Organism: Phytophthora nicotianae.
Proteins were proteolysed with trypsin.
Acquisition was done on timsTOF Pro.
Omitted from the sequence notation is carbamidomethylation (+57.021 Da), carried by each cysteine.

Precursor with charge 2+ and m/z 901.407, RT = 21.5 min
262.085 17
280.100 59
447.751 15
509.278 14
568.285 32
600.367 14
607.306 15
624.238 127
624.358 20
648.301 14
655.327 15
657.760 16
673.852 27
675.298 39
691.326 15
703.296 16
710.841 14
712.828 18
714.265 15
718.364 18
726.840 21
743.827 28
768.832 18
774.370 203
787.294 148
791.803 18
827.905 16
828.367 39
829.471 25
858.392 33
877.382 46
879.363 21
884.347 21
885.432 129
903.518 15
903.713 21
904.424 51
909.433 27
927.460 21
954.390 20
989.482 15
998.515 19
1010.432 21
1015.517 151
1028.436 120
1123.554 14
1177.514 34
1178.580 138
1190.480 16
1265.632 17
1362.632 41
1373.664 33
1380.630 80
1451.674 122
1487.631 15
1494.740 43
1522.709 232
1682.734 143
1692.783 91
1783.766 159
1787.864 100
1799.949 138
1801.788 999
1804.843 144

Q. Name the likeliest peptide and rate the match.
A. KADDSASVQLYSDAACT
Conf.: confident

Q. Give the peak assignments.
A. 280.100 is y2; 624.238 is y6; 787.294 is y7; 1028.436 is y9; 1487.631 is y14; 675.298 is b7; 774.370 is b8; 1015.517 is b10; 1178.580 is b11; 1265.632 is b12; 1380.630 is b13; 1451.674 is b14; 1522.709 is b15; 1682.734 is b16; 262.085 is y2-H2O; 1010.432 is y9-H2O; 1362.632 is b13-H2O

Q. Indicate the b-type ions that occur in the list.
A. b7, b8, b10, b11, b12, b13, b14, b15 and b16.

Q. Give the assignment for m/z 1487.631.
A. m/z 1487.631 is assigned as y14, that is, the last 14 residues (DSASVQLYSDAACT), charge 1+.

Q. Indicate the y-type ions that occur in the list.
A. y2, y6, y7, y9 and y14.

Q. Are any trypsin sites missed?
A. Uncut after K1; total 1.